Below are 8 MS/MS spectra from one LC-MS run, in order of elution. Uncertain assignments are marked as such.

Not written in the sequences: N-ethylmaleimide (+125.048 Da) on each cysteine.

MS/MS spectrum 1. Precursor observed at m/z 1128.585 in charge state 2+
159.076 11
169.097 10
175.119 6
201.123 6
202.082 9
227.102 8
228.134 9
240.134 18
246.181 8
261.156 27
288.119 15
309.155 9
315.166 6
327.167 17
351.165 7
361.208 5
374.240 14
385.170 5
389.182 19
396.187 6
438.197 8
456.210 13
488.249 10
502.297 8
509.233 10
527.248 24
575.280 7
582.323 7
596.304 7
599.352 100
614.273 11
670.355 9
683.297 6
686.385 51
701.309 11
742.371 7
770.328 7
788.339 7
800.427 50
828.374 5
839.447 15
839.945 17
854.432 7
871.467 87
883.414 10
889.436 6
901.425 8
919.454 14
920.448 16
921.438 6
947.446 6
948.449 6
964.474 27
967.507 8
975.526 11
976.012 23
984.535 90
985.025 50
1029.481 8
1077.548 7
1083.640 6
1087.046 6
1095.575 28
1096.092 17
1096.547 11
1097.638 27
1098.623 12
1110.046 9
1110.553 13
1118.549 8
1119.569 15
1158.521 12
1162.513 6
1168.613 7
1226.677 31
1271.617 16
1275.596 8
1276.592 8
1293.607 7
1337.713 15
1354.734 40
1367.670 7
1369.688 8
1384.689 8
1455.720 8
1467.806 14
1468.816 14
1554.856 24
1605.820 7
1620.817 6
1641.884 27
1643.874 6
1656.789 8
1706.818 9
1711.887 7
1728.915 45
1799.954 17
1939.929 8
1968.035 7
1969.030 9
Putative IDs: {"SAEPAASSSLQELLANSPGALNK with an M+1 precursor": "99%"}
Mods: none
Theoretical neutral mass: 2254.1441 Da
Residues whose order the peaks leave open: S1-A2, G19-A20, N22-K23
Assigned peaks:
m/z 261.156: y2
m/z 374.240: y3
m/z 502.297: y5
m/z 599.352: y6
m/z 686.385: y7
m/z 800.427: y8
m/z 871.467: y9
m/z 984.535: y10
m/z 1097.638: y11
m/z 1226.677: y12
m/z 1354.734: y13
m/z 1467.806: y14
m/z 1554.856: y15
m/z 1641.884: y16
m/z 1728.915: y17
m/z 1799.954: y18
m/z 1968.035: y20
m/z 159.076: b2
m/z 288.119: b3
m/z 385.170: b4
m/z 456.210: b5
m/z 527.248: b6
m/z 614.273: b7
m/z 701.309: b8
m/z 788.339: b9
m/z 901.425: b10
m/z 1029.481: b11
m/z 1158.521: b12
m/z 1271.617: b13
m/z 1384.689: b14
m/z 1455.720: b15
m/z 1656.789: b17
m/z 582.323: y6-NH3
m/z 854.432: y9-NH3
m/z 967.507: y10-NH3
m/z 1337.713: y13-NH3
m/z 1711.887: y17-NH3
m/z 975.526: y20-H2O^2
m/z 976.012: y20-NH3^2
m/z 438.197: b5-H2O
m/z 509.233: b6-H2O
m/z 683.297: b8-H2O
m/z 770.328: b9-H2O
m/z 883.414: b10-H2O
m/z 1367.670: b14-NH3
m/z 1119.569: prec-NH3^2
m/z 169.097: internal-PA
m/z 201.123: internal-SL
m/z 202.082: internal-NS
m/z 227.102: internal-EP
m/z 228.134: internal-LN
m/z 240.134: internal-PAA
m/z 327.167: internal-PAAS
m/z 1468.816: y14 M+1
m/z 1969.030: y20 M+1

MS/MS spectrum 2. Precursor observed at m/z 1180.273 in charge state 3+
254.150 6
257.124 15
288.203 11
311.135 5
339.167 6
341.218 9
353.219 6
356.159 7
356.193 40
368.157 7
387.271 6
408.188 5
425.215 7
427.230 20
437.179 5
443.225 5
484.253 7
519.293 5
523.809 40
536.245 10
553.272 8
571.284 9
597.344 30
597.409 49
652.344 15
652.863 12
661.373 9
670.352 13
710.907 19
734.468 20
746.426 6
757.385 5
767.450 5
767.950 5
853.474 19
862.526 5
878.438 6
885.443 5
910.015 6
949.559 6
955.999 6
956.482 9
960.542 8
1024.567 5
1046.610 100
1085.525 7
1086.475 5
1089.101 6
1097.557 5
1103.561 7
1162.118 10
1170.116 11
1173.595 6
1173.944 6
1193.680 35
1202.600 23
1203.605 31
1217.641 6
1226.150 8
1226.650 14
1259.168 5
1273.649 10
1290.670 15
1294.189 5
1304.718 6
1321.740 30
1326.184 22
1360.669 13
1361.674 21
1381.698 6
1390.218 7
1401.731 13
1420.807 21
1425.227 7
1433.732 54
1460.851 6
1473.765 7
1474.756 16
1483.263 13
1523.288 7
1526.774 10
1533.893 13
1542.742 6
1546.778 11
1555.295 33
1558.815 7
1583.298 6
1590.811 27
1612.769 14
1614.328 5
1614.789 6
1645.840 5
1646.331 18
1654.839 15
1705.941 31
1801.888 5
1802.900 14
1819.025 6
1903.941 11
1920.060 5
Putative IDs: {"VQQAGSVSQAEQM(+15.99)QQTIGDIVQFPSQHPLVIR with an M+3 precursor": "99%"}
Mods: oxidation on M13
Theoretical neutral mass: 3534.7889 Da
Residues whose order the peaks leave open: V1-Q2, M13-Q14, G18-D19, P28-L29, I31-R32
Assigned peaks:
m/z 288.203: y2
m/z 387.271: y3
m/z 597.409: y5
m/z 734.468: y6
m/z 862.526: y7
m/z 949.559: y8
m/z 1046.610: y9
m/z 523.809: y9^2
m/z 1193.680: y10
m/z 597.344: y10^2
m/z 1321.740: y11
m/z 661.373: y11^2
m/z 1420.807: y12
m/z 710.907: y12^2
m/z 1533.893: y13
m/z 767.450: y13^2
m/z 1705.941: y15
m/z 853.474: y15^2
m/z 1819.025: y16
m/z 910.015: y16^2
m/z 1920.060: y17
m/z 960.542: y17^2
m/z 1024.567: y18^2
m/z 1162.118: y20^2
m/z 1226.150: y21^2
m/z 1290.670: y22^2
m/z 1326.184: y23^2
m/z 1390.218: y24^2
m/z 1433.732: y25^2
m/z 1483.263: y26^2
m/z 1526.774: y27^2
m/z 1555.295: y28^2
m/z 1590.811: y29^2
m/z 1654.839: y30^2
m/z 1103.561: y30^3
m/z 356.193: b3
m/z 427.230: b4
m/z 484.253: b5
m/z 571.284: b6
m/z 670.352: b7
m/z 757.385: b8
m/z 885.443: b9
m/z 956.482: b10
m/z 1085.525: b11
m/z 1304.718: y11-NH3
m/z 652.863: y11-NH3^2
m/z 1217.641: y21-NH3^2
m/z 1294.189: y23-CH4SO^2
m/z 1381.698: y24-NH3^2
m/z 1401.731: y25-CH4SO^2
m/z 1425.227: y25-NH3^2
m/z 1474.756: y26-NH3^2
m/z 1523.288: y28-CH4SO^2
m/z 1546.778: y28-NH3^2
m/z 1558.815: y29-CH4SO^2
m/z 1645.840: y30-H2O^2
m/z 1646.331: y30-NH3^2
m/z 339.167: b3-NH3
m/z 553.272: b6-H2O
m/z 652.344: b7-H2O
m/z 1173.595: prec-NH3^3
m/z 257.124: internal-QQ
m/z 341.218: internal-IVQ
m/z 767.950: y13^2 M+1
m/z 1226.650: y21^2 M+1

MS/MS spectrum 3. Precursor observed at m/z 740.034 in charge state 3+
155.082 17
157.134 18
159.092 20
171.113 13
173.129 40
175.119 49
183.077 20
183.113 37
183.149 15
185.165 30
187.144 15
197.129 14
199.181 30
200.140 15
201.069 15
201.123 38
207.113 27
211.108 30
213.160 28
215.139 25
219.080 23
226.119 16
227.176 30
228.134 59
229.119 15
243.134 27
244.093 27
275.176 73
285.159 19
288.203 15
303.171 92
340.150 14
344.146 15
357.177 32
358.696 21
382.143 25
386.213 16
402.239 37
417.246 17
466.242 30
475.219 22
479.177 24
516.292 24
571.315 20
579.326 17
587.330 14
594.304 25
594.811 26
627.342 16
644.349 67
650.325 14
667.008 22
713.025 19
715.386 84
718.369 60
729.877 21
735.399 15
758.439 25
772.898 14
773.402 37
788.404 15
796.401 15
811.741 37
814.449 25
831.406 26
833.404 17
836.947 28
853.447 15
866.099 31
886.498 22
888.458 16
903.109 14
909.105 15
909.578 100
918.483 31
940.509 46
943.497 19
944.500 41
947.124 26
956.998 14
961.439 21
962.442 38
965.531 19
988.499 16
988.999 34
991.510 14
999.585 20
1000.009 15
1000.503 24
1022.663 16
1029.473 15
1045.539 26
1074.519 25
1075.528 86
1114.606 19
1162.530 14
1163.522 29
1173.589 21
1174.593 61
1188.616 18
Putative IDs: {"M(+15.99)AYYKEVQLMLDHIYQR with an M+1 precursor": "99%"}
Mods: oxidation on M1
Theoretical neutral mass: 2216.0758 Da
Residues whose order the peaks leave open: M1-A2, E6-Q8, Y15-Q16
Assigned peaks:
m/z 175.119: y1
m/z 466.242: y3
m/z 579.326: y4
m/z 358.696: y5^2
m/z 831.406: y6
m/z 944.500: y7
m/z 1075.528: y8
m/z 1188.616: y9
m/z 594.811: y9^2
m/z 772.898: y12^2
m/z 836.947: y13^2
m/z 918.483: y14^2
m/z 1000.009: y15^2
m/z 667.008: y15^3
m/z 219.080: b2
m/z 382.143: b3
m/z 1029.473: b8
m/z 650.325: y10-NH3^2
m/z 155.082: b2-CH4SO
m/z 201.069: b2-H2O
m/z 718.369: prec-CH4SO^3
m/z 773.402: y12^2 M+1
m/z 1000.503: y15^2 M+1

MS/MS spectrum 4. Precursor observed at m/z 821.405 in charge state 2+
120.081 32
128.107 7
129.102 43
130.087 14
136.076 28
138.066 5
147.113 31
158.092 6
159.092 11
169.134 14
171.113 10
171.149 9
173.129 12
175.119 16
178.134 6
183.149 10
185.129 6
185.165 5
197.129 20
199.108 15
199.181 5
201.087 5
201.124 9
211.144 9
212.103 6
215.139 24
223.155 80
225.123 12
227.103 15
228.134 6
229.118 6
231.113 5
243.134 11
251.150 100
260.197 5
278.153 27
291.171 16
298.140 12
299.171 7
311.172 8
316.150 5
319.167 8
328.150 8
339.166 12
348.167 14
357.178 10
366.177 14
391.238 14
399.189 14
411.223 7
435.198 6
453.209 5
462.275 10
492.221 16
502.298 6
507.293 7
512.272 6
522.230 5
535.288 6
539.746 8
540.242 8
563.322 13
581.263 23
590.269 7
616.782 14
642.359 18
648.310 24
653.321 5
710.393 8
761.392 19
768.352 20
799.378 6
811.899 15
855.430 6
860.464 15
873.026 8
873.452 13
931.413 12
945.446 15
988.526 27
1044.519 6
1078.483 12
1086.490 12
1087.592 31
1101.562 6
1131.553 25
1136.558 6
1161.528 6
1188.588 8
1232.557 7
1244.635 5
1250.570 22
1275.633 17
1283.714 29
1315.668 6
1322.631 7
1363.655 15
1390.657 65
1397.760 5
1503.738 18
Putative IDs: {"HLDSSLDYFTALMK with an M+1 precursor": "99%"}
Mods: none
Theoretical neutral mass: 1639.7916 Da
Residues whose order the peaks leave open: none
Assigned peaks:
m/z 147.113: y1
m/z 278.153: y2
m/z 391.238: y3
m/z 462.275: y4
m/z 563.322: y5
m/z 710.393: y6
m/z 873.452: y7
m/z 1101.562: y9
m/z 1188.588: y10
m/z 1275.633: y11
m/z 1390.657: y12
m/z 1503.738: y13
m/z 251.150: b2
m/z 366.177: b3
m/z 453.209: b4
m/z 540.242: b5
m/z 653.321: b6
m/z 768.352: b7
m/z 931.413: b8
m/z 1078.483: b9
m/z 539.746: b9^2
m/z 590.269: b10^2
m/z 1250.570: b11
m/z 1363.655: b12
m/z 129.102: y1-H2O
m/z 130.087: y1-NH3
m/z 348.167: b3-H2O
m/z 435.198: b4-H2O
m/z 522.230: b5-H2O
m/z 1161.528: b10-H2O
m/z 581.263: b10-H2O^2
m/z 1232.557: b11-H2O
m/z 616.782: b11-H2O^2
m/z 223.155: a2
m/z 811.899: prec-H2O^2
m/z 173.129: internal-SL-CO
m/z 185.129: internal-AL
m/z 201.124: internal-SL
m/z 229.118: internal-LD
m/z 298.140: internal-LDS-H2O
m/z 316.150: internal-LDS
m/z 120.081: immonium F
m/z 136.076: immonium Y

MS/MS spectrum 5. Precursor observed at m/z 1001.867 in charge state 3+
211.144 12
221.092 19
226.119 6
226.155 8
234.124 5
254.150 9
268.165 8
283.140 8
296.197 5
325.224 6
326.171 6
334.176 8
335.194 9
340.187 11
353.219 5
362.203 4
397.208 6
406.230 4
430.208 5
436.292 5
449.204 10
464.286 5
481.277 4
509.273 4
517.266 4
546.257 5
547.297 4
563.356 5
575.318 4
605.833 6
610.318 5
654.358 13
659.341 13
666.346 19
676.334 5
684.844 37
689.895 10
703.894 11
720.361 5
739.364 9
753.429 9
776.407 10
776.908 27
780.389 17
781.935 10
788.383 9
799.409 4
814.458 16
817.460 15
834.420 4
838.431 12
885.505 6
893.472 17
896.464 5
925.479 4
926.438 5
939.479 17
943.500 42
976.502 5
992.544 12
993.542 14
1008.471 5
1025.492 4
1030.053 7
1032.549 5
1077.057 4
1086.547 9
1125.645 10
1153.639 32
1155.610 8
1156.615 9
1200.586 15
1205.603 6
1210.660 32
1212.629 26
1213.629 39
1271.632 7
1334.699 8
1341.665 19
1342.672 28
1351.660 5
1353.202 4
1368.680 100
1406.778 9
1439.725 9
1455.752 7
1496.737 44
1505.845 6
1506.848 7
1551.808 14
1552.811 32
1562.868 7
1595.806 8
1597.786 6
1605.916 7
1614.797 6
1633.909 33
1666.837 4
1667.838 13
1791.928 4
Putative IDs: {"VRAYGPGIEPIGPVVGAPANFTVETFSAGK with an M+2 precursor": "99%"}
Mods: none
Theoretical neutral mass: 3000.5709 Da
Residues whose order the peaks leave open: V1-G5, P6-I8, P10-I11, S27-K30
Assigned peaks:
m/z 362.203: y4
m/z 509.273: y5
m/z 610.318: y6
m/z 739.364: y7
m/z 838.431: y8
m/z 939.479: y9
m/z 1086.547: y10
m/z 1200.586: y11
m/z 1271.632: y12
m/z 1368.680: y13
m/z 684.844: y13^2
m/z 1439.725: y14
m/z 720.361: y14^2
m/z 1496.737: y15
m/z 1595.806: y16
m/z 1791.928: y18
m/z 896.464: y18^2
m/z 1030.053: y21^2
m/z 547.297: b5
m/z 814.458: b8
m/z 943.500: b9
m/z 1153.639: b11
m/z 1210.660: b12
m/z 605.833: b12^2
m/z 654.358: b13^2
m/z 1406.778: b14
m/z 703.894: b14^2
m/z 1505.845: b15
m/z 753.429: b15^2
m/z 1562.868: b16
m/z 781.935: b16^2
m/z 1633.909: b17
m/z 817.460: b17^2
m/z 1351.660: y13-NH3
m/z 676.334: y13-NH3^2
m/z 1125.645: a11
m/z 1605.916: a17
m/z 211.144: internal-PI
m/z 221.092: internal-YG
m/z 226.119: internal-GAP
m/z 254.150: internal-GPV
m/z 268.165: internal-PGI
m/z 283.140: internal-PAN
m/z 296.197: internal-PVV
m/z 340.187: internal-IEP
m/z 353.219: internal-GPVV
m/z 397.208: internal-PGIE
m/z 430.208: internal-PANF
m/z 464.286: internal-PIGPV
m/z 563.356: internal-PIGPVV
m/z 1506.848: b15 M+1

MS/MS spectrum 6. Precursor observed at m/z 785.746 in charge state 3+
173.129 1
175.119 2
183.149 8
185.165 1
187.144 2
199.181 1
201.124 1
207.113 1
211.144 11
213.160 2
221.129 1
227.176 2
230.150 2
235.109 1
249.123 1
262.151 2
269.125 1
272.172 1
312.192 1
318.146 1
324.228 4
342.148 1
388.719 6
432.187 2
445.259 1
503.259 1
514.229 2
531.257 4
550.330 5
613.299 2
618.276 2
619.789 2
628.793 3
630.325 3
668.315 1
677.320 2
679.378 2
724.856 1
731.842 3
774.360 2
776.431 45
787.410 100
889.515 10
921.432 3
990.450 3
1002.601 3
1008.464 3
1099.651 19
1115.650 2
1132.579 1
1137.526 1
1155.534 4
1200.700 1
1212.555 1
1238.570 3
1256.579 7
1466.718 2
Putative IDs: {"TKSDAN(+0.98)GVFSFTPIIPGNYVVK": "95%"}
Mods: deamidation on N6
Theoretical neutral mass: 2354.2158 Da
Residues whose order the peaks leave open: T1-K2, S3-N6, G7-V8, G17-Y19, V20-K22
Assigned peaks:
m/z 173.129: y3^2
m/z 679.378: y6
m/z 776.431: y7
m/z 388.719: y7^2
m/z 889.515: y8
m/z 445.259: y8^2
m/z 1002.601: y9
m/z 1099.651: y10
m/z 550.330: y10^2
m/z 1200.700: y11
m/z 230.150: b2
m/z 618.276: b6
m/z 774.360: b8
m/z 921.432: b9
m/z 1008.464: b10
m/z 1155.534: b11
m/z 1256.579: b12
m/z 628.793: b12^2
m/z 677.320: b13^2
m/z 1466.718: b14
m/z 990.450: b10-H2O
m/z 1137.526: b11-H2O
m/z 1238.570: b12-H2O
m/z 619.789: b12-H2O^2
m/z 668.315: b13-H2O^2
m/z 724.856: b14-H2O^2
m/z 183.149: internal-PI-CO
m/z 199.181: internal-II-CO
m/z 207.113: internal-FS-CO
m/z 211.144: internal-PI
m/z 221.129: internal-FT-CO
m/z 227.176: internal-II
m/z 235.109: internal-FS
m/z 249.123: internal-FT
m/z 269.125: internal-PGN
m/z 312.192: internal-TPI
m/z 324.228: internal-PII
m/z 432.187: internal-PGNY
m/z 531.257: internal-PGNYV
m/z 630.325: internal-PGNYVV

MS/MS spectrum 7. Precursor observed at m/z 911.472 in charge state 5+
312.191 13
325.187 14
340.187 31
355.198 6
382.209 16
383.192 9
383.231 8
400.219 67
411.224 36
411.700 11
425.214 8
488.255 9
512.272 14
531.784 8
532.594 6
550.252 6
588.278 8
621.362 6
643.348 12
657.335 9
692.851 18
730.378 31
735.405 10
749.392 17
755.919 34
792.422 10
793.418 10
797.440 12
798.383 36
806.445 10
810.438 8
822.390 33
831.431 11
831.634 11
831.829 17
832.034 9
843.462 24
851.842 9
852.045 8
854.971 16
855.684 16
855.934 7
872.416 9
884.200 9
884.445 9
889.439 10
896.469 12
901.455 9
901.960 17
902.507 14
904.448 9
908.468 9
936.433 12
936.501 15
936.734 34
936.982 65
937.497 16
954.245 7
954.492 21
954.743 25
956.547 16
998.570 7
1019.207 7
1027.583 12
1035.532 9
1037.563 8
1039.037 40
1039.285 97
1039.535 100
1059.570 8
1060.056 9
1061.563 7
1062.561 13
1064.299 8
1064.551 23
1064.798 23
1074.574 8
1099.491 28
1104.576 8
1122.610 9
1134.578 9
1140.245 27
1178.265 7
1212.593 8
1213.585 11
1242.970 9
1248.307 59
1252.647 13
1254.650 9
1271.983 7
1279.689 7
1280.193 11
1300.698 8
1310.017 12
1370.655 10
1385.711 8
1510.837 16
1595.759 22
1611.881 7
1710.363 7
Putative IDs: {"NALTPELAPINPQSADNVRPVKEILEFPQSAIYNPHYSYR with an M+1 precursor": "75%", "NALTPELAPINPQSADN(+0.98)VRPVKEILEFPQSAIYNPHYSYR": "5%"}
Assigned peaks (top candidate):
m/z 425.214: y3
m/z 588.278: y4
m/z 822.390: y6
m/z 411.700: y6^2
m/z 936.433: y7
m/z 1099.491: y8
m/z 550.252: y8^2
m/z 1212.593: y9
m/z 1370.655: y11
m/z 1595.759: y13
m/z 798.383: y13^2
m/z 532.594: y13^3
m/z 1140.245: y29^3
m/z 1178.265: y30^3
m/z 1248.307: y32^3
m/z 1271.983: y33^3
m/z 400.219: b4
m/z 810.438: b8
m/z 937.497: b26^3
m/z 1061.563: b29^3
m/z 382.209: b4-H2O
m/z 383.192: b4-NH3
m/z 792.422: b8-H2O
m/z 793.418: b8-NH3
m/z 312.191: internal-LTP
m/z 325.187: internal-PIN
m/z 340.187: internal-PEL
m/z 383.231: internal-ALTP
m/z 411.224: internal-PELA
m/z 621.362: internal-PELAPI

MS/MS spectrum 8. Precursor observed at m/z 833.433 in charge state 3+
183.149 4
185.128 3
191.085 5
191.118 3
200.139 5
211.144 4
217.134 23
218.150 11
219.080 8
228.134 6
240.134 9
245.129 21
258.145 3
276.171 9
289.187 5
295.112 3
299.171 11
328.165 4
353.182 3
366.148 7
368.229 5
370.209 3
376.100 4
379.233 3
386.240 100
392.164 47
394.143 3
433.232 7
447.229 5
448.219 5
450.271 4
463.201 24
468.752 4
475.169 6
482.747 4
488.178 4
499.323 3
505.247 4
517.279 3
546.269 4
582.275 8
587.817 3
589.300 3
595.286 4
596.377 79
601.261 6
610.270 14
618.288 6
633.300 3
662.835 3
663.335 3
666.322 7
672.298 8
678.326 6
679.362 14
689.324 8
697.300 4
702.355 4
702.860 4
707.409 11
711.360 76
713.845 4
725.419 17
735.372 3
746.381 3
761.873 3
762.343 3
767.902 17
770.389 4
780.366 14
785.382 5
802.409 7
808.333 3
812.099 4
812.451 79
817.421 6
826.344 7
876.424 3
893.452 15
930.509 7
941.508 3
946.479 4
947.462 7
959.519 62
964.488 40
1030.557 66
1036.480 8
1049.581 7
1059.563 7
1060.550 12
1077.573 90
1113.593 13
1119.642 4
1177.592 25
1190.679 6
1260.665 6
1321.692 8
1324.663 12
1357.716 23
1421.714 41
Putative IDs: {"FKN(+0.98)GFANLALPFM(+15.99)AFSEPLPAAK": "95%"}
Mods: deamidation on N3 and oxidation on M13
Theoretical neutral mass: 2497.2716 Da
Residues whose order the peaks leave open: F1-K2, N3-G4, A22-K23
Assigned peaks:
m/z 218.150: y2
m/z 289.187: y3
m/z 386.240: y4
m/z 499.323: y5
m/z 596.377: y6
m/z 725.419: y7
m/z 812.451: y8
m/z 959.519: y9
m/z 1030.557: y10
m/z 1177.592: y11
m/z 589.300: y11^2
m/z 1324.663: y12
m/z 662.835: y12^2
m/z 1421.714: y13
m/z 711.360: y13^2
m/z 767.902: y14^2
m/z 276.171: b2
m/z 448.219: b4
m/z 595.286: b5
m/z 666.322: b6
m/z 780.366: b7
m/z 893.452: b8
m/z 447.229: b8^2
m/z 964.488: b9
m/z 482.747: b9^2
m/z 1077.573: b10
m/z 587.817: b11^2
m/z 1321.692: b12
m/z 770.389: b14^2
m/z 200.139: y2-H2O
m/z 368.229: y4-H2O
m/z 707.409: y7-H2O
m/z 941.508: y9-H2O
m/z 1113.593: y11-CH4SO
m/z 1260.665: y12-CH4SO
m/z 1357.716: y13-CH4SO
m/z 679.362: y13-CH4SO^2
m/z 702.355: y13-H2O^2
m/z 876.424: b8-NH3
m/z 946.479: b9-H2O
m/z 947.462: b9-NH3
m/z 1059.563: b10-H2O
m/z 1060.550: b10-NH3
m/z 761.873: b14-NH3^2
m/z 1049.581: a10
m/z 812.099: prec-CH4SO^3
m/z 183.149: internal-LP-CO
m/z 185.128: internal-LA
m/z 191.085: internal-M(+15.99)A-CO
m/z 211.144: internal-LP
m/z 217.134: internal-PF-CO
m/z 219.080: internal-M(+15.99)A
m/z 228.134: internal-NL
m/z 240.134: internal-PAA
m/z 245.129: internal-PF
m/z 295.112: internal-FM(+15.99)
m/z 299.171: internal-ANL
m/z 366.148: internal-FM(+15.99)A
m/z 370.209: internal-ANLA
m/z 379.233: internal-PLPA
m/z 392.164: internal-PFM(+15.99)
m/z 450.271: internal-PLPAA
m/z 463.201: internal-PFM(+15.99)A
m/z 505.247: internal-LPFM(+15.99)
m/z 610.270: internal-PFM(+15.99)AF
m/z 697.300: internal-PFM(+15.99)AFS
m/z 663.335: y12^2 M+1
m/z 702.860: y13-H2O^2 M+1

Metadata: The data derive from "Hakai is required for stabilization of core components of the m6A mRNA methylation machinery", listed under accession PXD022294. This sample is of Drosophila melanogaster origin. Recorded for this sample: strain: S2R+; material: cells; genotype: control knockdown (lacZ dsRNA). Peptides were generated by digestion with trypsin. Fragmentation was carried out by HCD, with Q Exactive Plus as the instrument.